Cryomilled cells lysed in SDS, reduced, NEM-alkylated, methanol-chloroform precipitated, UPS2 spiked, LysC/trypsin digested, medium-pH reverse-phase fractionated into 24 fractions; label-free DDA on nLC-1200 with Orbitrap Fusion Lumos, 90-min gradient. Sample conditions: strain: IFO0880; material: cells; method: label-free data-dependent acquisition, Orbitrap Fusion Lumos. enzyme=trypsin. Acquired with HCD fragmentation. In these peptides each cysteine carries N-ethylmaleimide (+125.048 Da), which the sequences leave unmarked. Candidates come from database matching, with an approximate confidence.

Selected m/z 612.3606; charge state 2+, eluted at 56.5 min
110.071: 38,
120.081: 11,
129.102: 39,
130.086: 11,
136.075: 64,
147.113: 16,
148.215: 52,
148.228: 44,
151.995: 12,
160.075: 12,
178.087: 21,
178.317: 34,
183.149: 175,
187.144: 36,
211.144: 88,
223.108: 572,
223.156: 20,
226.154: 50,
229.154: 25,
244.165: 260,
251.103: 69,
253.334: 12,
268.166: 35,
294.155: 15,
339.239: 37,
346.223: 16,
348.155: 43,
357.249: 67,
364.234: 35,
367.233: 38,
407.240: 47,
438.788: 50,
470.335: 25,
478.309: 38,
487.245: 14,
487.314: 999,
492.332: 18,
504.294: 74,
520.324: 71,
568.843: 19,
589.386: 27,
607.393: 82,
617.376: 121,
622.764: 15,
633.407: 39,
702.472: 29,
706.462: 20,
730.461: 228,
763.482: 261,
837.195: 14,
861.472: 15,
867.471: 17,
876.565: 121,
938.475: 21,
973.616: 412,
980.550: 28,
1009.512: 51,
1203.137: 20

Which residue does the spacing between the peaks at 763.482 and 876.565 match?
The match is leucine or isoleucine (L/I): gap 113.083, residue mass 113.084.

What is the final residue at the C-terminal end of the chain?
K, lysine.

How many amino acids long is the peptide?
11 residues long.

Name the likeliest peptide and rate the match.
SYPLGVHILPK (0.99)

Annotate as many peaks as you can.
147.113 (y1) | 244.165 (y2) | 357.249 (y3) | 470.335 (y4) | 607.393 (y5) | 706.462 (y6) | 763.482 (y7) | 876.565 (y8) | 438.788 (y8++) | 973.616 (y9) | 487.314 (y9++) | 568.843 (y10++) | 251.103 (b2) | 348.155 (b3) | 867.471 (b8) | 980.550 (b9) | 129.102 (y1-H2O) | 130.086 (y1-NH3) | 226.154 (y2-H2O) | 339.239 (y3-H2O) | 223.108 (a2) | 183.149 (internal PL-CO) | 211.144 (internal PL) | 268.166 (internal PLG) | 294.155 (internal GVH) | 364.234 (internal HIL) | 367.233 (internal PLGV) | 407.240 (internal LGVH) | 504.294 (internal PLGVH) | 617.376 (internal PLGVHI) | 110.071 (imm H) | 136.075 (imm Y)